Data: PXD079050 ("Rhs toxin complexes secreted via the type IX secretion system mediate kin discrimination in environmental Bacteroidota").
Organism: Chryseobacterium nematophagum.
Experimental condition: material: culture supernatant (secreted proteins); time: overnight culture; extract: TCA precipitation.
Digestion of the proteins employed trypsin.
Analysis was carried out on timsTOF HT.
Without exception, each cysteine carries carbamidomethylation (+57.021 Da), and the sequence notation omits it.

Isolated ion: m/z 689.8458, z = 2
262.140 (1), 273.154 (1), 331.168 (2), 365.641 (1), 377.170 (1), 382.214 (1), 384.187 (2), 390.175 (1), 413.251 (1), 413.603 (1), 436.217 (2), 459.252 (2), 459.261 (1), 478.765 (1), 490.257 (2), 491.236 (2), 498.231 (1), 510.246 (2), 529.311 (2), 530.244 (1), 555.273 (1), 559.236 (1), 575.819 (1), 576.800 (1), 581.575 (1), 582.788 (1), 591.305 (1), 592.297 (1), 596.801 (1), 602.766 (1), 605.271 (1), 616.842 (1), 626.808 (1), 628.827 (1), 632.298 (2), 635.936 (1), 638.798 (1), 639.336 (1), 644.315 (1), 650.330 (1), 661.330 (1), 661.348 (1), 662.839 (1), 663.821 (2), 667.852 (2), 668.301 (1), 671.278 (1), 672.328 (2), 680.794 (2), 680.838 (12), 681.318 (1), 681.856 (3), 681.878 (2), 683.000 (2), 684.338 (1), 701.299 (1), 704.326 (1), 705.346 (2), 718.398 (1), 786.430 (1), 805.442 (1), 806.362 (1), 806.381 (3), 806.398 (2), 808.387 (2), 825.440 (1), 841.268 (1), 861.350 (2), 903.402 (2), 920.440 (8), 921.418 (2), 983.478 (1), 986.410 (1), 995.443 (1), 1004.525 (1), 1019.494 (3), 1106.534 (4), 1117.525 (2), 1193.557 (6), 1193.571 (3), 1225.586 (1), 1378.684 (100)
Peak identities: y2 +DK 262.14; y3 +D 377.17; y4 +L 490.26; y5 +T 591.31; y6 +N 705.35; y7 +T 806.38; y8 +N 920.44; y9 +V 1019.49; y9 2+ 510.25; y10 +S 1106.53; y11 +S 1193.57; y12 2+ +K 661.33; b3 +GKS 273.15; b5 +SV 459.25; y8-NH3 903.40; b9-H2O 2+ 436.22; prec-H2O 2+ 680.84; prec-NH3 2+ 681.32; prec 1378.68
Top hit: GKSSVNTNTLDDK
Chance of being right: 99%
Alternative assignments: none
Elemental formula: C55H95N17O24
Theoretical neutral mass: 1377.6736 Da
Intensity explained: 62%
Bond coverage: 11 of 12
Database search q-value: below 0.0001
From protein: Glutamate--tRNA ligase (gltX, A0A3M7TM37)
Protein positions: 179-191
Order taken from the database: D12-K13